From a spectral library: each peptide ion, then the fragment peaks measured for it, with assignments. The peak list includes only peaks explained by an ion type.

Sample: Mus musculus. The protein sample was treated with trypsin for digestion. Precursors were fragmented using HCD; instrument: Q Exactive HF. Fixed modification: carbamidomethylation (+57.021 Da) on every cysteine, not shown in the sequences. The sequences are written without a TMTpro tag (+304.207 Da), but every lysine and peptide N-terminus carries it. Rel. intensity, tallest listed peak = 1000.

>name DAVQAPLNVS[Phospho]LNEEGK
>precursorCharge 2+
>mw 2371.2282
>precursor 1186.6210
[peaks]
169.097 [99] int(AP)
305.214 [572] cleaved tag
325.187 [123] int(PLN)
420.241 [821] b1
451.320 [1000] y1
463.283 [148] a2
491.279 [674] b2
508.342 [373] y2
562.353 [275] a3
590.347 [635] b3
637.384 [151] y3
690.411 [136] a4
718.406 [843] b4
748.417 [82] y4-H2O
789.443 [453] b5
1062.573 [108] y7-H3PO4
1161.645 [88] y8-H3PO4
1485.826 [202] y11-H3PO4
Confidence: 0.99

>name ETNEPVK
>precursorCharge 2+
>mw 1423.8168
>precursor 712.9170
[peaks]
305.215 [354] cleaved tag
345.141 [32] int(TNE)
406.262 [147] a1
434.257 [526] b1
451.320 [858] y1
507.309 [36] a2
535.305 [158] b2
550.388 [74] y2
621.352 [48] a3
631.336 [34] b3-H2O
647.442 [1000] y3
649.348 [363] b3
703.909 [36] p-H2O^2+
750.396 [265] a4
758.474 [102] y4-H2O
760.379 [59] b4-H2O
776.484 [54] y4
778.391 [619] b4
875.444 [98] b5
890.525 [51] y5
946.518 [62] a6
974.512 [128] b6
991.578 [91] y6
Confidence: 0.99

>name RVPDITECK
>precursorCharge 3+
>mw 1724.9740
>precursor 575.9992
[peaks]
231.162 [162] b1^2+
305.214 [344] cleaved tag
326.171 [62] int(PDI)
386.736 [1000] b4^2+
425.239 [78] int(VPDI)
451.320 [480] y1
461.317 [165] b1
532.390 [64] a2
543.358 [371] b2-NH3
558.324 [103] b7^2+
611.352 [379] y2
638.338 [73] b8^2+
722.384 [77] y3-H2O
740.393 [117] y3
755.438 [414] b4-NH3
772.465 [553] b4
841.443 [124] y4
954.526 [152] y5
1087.643 [141] a7
1115.640 [94] b7
Confidence: 0.99

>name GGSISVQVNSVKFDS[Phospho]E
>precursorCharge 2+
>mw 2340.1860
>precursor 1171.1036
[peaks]
305.215 [456] cleaved tag
315.167 [42] int(SVQ)
334.241 [52] a1
362.236 [279] b1
419.258 [264] b2
478.295 [297] a3
488.279 [160] b3-H2O
506.290 [1000] b3
580.379 [83] int(KF)
591.379 [387] a4
601.363 [151] b4-H2O
619.374 [717] b4
619.409 [59] int(SVK)
678.411 [100] a5
688.396 [433] b5-H2O
695.406 [129] int(KFD)
706.406 [808] b5
733.453 [115] int(NSVK)
777.480 [156] a6
787.464 [429] b6-H2O
805.475 [413] b6
883.028 [119] b12^2+
905.538 [77] a7
911.481 [515] y5-H3PO4
915.522 [42] b7-H2O
933.534 [704] b7
1004.608 [58] a8
1010.550 [83] y6-H3PO4
1014.076 [53] b14^2+
1032.602 [277] b8
1097.581 [147] b15^2+
1122.113 [69] p-H3PO4^2+
1146.640 [193] b9
1211.624 [160] y8-H3PO4
1215.666 [131] b10-H2O
1233.677 [155] b10
1310.692 [79] y9-H3PO4
1314.734 [108] b11-H2O
1332.748 [85] b11
1438.749 [44] y10-H3PO4
1624.851 [41] y12-H3PO4
Confidence: 0.99

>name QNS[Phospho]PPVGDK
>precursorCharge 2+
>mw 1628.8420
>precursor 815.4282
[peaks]
305.215 [276] cleaved tag
351.203 [20] int(PPVG)
369.177 [42] int(PVGD)
405.278 [124] a1
433.273 [386] b1
451.320 [503] y1
458.775 [34] y6^2+
466.230 [149] int(PPVGD)
519.320 [47] a2
547.317 [272] b2
548.339 [20] y2-H2O
566.348 [71] y2
616.338 [1000] b3-H3PO4
623.369 [312] y3
713.392 [38] b4-H3PO4
722.438 [64] y4
766.440 [97] p-H3PO4^2+
819.490 [236] y5
898.533 [65] y6-H2O
909.512 [40] b6-H3PO4
916.543 [670] y6
985.562 [39] y7-H3PO4
1081.560 [55] b8-H3PO4
Confidence: 0.99

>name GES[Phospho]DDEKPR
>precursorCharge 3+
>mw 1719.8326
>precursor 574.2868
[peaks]
158.093 [258] y1-NH3
175.119 [718] y1
255.145 [572] y2-NH3
272.172 [1000] y2
305.214 [685] cleaved tag
352.741 [395] y3^2+
362.236 [273] b1
417.262 [854] y4^2+
474.775 [636] y5^2+
491.280 [174] b2
541.626 [616] p-H3PO4^3+
560.300 [125] b3-H3PO4
675.328 [425] b4-H3PO4
676.353 [165] b7-H3PO4^2+
790.354 [610] b5-H3PO4
833.518 [111] y4
919.399 [113] b6-H3PO4
Confidence: 0.99